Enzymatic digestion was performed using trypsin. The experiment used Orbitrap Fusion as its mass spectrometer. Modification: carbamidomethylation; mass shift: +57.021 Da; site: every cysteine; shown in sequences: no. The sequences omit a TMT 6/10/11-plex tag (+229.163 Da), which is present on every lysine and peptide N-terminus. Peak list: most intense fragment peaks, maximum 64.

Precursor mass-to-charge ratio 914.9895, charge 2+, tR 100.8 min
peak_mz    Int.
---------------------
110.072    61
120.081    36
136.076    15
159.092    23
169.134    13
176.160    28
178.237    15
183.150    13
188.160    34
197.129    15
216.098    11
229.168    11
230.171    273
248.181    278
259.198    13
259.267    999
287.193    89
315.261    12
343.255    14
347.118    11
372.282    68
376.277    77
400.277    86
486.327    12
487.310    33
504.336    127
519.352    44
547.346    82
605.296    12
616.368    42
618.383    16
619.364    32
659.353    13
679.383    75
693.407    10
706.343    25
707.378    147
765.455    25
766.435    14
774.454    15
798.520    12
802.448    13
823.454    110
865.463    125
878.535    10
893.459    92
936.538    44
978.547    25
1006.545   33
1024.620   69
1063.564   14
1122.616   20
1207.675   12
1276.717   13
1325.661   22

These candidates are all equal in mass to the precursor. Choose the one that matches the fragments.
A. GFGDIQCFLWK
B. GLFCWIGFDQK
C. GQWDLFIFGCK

Option: B; peptide: GLFCWIGFDQK.

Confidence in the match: probable
Fragment ions:
230.171 → tag ion
707.378 → b_4
504.336 → y_2
865.463 → a_5
823.454 → y_5
893.459 → b_5
287.193 → b_1
400.277 → b_2
547.346 → b_3
376.277 → y_1
679.383 → a_4
372.282 → a_2
519.352 → a_3
936.538 → y_6
120.081 → imm(F)
1006.545 → b_6
487.310 → y_2-NH3
619.364 → y_3
978.547 → a_6
159.092 → imm(W)
1325.661 → b_9
1122.616 → y_7
766.435 → y_4
1063.564 → b_7
259.198 → a_1
486.327 → y_2-H2O